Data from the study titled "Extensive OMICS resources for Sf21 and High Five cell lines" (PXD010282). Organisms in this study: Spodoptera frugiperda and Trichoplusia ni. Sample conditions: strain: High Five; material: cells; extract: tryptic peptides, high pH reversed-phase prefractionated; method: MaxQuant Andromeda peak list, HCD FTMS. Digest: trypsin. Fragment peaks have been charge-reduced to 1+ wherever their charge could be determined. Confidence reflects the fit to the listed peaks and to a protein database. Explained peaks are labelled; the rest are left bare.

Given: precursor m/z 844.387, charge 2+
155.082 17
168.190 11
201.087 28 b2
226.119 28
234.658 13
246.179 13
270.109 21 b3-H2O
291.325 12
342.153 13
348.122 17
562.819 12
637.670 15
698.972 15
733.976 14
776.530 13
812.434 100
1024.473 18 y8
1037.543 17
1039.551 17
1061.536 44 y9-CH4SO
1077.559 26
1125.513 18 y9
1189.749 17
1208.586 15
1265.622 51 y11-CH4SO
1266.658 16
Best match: AESAGFTM[+15.9949]EELM[+15.9949]ALR 60%
Neutral mass: 1686.759 Da